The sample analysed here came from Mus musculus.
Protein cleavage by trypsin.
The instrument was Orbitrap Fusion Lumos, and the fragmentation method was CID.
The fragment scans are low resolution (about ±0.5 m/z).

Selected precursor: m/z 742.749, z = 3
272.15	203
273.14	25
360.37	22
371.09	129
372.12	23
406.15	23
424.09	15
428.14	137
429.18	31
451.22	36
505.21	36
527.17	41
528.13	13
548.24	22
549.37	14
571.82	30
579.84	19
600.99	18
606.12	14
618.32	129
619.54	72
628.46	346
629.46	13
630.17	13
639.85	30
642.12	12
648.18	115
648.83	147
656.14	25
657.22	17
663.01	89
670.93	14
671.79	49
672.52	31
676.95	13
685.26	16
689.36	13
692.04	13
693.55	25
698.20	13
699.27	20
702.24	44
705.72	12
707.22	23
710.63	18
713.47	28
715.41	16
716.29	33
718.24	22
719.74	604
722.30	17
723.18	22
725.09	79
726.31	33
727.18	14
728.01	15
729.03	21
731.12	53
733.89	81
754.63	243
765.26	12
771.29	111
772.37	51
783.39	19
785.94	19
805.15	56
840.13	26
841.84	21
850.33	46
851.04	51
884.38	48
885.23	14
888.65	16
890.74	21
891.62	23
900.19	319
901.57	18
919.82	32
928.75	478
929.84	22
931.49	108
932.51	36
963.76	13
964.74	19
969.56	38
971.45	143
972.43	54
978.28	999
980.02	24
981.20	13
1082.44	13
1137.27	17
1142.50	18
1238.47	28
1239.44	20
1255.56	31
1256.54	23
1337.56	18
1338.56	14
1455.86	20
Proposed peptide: [TMTpro]-TVITPDPNLSIDQ[Deamidated]VGVPR, probability 0.98
Mods: a TMTpro tag on the N-terminus and deamidation on Q13 | Cleavages seen: 12 of 17 | Protein: DNA-directed RNA polymerase II subunit RPB1 (Polr2a, P08775) | Location: 365-382 | Protein's organism: Mus musculus | Measured neutral mass: 2225.225 Da | Stretches of unproven order: P5-D6, P7-L9, D12-Q13, P17-R18
Peak annotations:
272.15	y2
371.09	y3
372.12	y3 13C
406.15	b1
428.14	y4
429.18	y4 13C
505.21	b2
527.17	y5
528.13	y5 13C
618.32	b3
628.46	b9^2+
648.83	y12^2+
663.01	b10-H2O^2+
671.79	b10^2+
719.74	b11-H2O^2+
754.63	y14^2+
771.29	y7
772.37	y7 13C
850.33	b13^2+
884.38	y8
885.23	y8 13C
900.19	b14^2+
928.75	b15^2+
931.49	b6
932.51	b6 13C
971.45	y9
972.43	y9 13C
978.28	b16^2+
1255.56	b9
1256.54	b9 13C